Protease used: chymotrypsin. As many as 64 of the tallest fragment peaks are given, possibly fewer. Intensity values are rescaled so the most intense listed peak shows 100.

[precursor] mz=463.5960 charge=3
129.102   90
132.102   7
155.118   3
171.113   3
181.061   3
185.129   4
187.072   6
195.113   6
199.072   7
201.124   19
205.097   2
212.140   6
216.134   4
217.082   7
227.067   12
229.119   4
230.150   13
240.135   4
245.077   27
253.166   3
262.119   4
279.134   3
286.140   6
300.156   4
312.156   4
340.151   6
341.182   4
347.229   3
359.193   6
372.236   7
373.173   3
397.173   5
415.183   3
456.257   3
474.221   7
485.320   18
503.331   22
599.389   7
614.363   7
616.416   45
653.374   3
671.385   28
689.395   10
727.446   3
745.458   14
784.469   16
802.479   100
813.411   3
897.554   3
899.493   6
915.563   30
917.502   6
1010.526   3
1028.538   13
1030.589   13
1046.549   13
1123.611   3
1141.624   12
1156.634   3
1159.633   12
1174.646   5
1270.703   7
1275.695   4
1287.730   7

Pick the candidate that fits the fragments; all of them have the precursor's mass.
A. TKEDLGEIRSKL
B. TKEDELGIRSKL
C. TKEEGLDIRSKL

A, that is, TKEDLGEIRSKL.

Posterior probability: 99%
Annotation:
y1	132.102
int(LG)	171.113
int(GE)	187.072
int(DL-CO)	201.124
b2-H2O	212.140
int(SK)	216.134
int(ED-CO)	217.082
int(ED-H2O)	227.067
int(DL)	229.119
b2	230.150
int(ED)	245.077
int(DLG)	286.140
int(LGE)	300.156
b3-H2O	341.182
y3	347.229
b3	359.193
int(RSK)	372.236
int(KED)	373.173
int(EDLG)	415.183
int(GEIR)	456.257
b4	474.221
y4-H2O	485.320
y4	503.331
y5-NH3	599.389
y5	616.416
y6-H2O	727.446
y6	745.458
y7-H2O	784.469
y7	802.479
y8-H2O	897.554
y8	915.563
y9	1030.589
y10-H2O	1141.624
y10	1159.633
y11-NH3	1270.703
y11	1287.730